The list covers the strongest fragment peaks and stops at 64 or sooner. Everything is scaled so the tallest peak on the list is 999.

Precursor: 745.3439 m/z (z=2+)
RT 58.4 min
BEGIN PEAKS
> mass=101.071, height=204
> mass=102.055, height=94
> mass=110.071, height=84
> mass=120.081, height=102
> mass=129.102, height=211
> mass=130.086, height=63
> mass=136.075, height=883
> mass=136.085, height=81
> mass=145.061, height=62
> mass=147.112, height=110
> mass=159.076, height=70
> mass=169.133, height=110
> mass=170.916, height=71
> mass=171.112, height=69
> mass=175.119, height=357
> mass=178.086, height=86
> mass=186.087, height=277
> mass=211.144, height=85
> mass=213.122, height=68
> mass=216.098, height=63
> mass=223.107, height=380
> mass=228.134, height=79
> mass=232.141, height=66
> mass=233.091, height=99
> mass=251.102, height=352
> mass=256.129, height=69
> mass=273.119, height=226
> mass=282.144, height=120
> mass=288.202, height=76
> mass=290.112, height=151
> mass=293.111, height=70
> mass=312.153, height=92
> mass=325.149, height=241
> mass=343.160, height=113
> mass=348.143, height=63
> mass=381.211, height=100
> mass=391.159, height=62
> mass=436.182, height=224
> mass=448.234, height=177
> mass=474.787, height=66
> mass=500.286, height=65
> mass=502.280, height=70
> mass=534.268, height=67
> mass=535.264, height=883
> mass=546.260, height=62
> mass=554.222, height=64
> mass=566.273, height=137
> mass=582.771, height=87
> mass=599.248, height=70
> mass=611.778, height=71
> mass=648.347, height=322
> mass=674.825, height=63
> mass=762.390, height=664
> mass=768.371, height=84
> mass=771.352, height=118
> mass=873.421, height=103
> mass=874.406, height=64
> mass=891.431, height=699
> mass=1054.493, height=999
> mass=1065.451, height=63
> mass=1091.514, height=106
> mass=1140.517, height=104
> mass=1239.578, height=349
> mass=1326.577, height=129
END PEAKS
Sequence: YSGQYENISC(+57.02)LR
Conf.: secure
Modifications: carbamidomethylation on C10 | Elemental formula: C63H96N18O22S | Monoisotopic mass: 1488.6667 Da | Explained intensity: 70% | From protein: tRNA (guanine-N(7)-)-methyltransferase (AXG93_2253s1190, A0A176VS63) | Protein's organism: Marchantia polymorpha
Explained peaks:
175.119,y1
288.202,y2
448.234,y3
535.264,y4
648.347,y5
762.390,y6
891.431,y7
1054.493,y8
1239.578,y10
251.102,b2
436.182,b4
599.248,b5
873.421,y7-H2O
874.406,y7-NH3
582.771,y9-H2O^2
611.778,y10-NH3^2
233.091,b2-H2O
290.112,b3-H2O
223.107,a2
145.061,int(SG)
186.087,int(GQ)
228.134,int(NI)
273.119,int(SGQ)
293.111,int(YE)
101.071,immonium Q
102.055,immonium E
136.075,immonium Y

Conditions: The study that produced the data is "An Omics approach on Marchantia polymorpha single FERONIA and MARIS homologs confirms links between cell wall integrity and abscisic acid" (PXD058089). Sampled organism(s): Marchantia polymorpha. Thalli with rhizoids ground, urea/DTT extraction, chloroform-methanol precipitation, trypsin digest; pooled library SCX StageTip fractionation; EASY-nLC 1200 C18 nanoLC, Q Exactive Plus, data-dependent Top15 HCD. Experimental condition: run type: fraction series; material: thallus with rhizoids; pooled conditions: Tak-1, Tak-2, Mpfer-1, Mpmri-1; extract: strong cation exchange fractionation; fraction: SCX fraction 7. Digestion of the proteins employed trypsin. Fragment spectra were generated by HCD and measured on Q Exactive Plus.